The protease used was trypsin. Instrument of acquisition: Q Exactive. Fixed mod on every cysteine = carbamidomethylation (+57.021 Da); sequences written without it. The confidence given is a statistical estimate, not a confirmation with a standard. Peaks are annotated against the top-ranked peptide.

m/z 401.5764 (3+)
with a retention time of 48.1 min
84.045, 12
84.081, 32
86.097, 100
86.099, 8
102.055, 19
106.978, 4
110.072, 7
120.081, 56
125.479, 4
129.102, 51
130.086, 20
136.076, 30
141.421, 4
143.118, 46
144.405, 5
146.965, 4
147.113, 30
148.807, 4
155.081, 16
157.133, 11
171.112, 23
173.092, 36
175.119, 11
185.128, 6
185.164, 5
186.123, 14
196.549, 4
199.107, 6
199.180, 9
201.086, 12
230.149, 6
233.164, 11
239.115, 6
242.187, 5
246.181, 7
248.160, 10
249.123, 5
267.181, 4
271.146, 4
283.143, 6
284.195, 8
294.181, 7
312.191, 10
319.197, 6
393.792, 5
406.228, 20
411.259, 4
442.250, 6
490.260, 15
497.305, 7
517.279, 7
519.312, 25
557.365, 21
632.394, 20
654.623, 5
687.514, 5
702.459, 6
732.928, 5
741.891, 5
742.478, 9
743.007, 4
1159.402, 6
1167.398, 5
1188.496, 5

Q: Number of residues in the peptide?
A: A total of 11 residues.

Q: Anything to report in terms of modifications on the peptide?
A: No, nothing to report.

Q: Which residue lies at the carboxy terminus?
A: Lysine, symbol K.

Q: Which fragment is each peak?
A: y1 +K (147.113), y2 +V (246.181), y5 +PTI (557.365), y7 +GK (742.478), b2 +AE (201.086), y1-18 (129.102), y1-17 (130.086), a2 (173.092), int PTI-18 (294.181), int PTI (312.191), int PTIV (411.259), immonium E-18 (84.045), immonium K-17 (84.081), immonium L/I (86.097), immonium E (102.055), immonium F (120.081)

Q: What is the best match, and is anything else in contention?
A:
* AEFLGKPTIVK - firm, 98%

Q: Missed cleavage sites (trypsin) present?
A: Missed cleavages: none.

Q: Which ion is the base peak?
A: m/z 86.097, ion immonium L/I, the immonium ion of leucine or isoleucine.

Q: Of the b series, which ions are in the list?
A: b2.

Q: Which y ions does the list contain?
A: y1, y2, y5 and y7.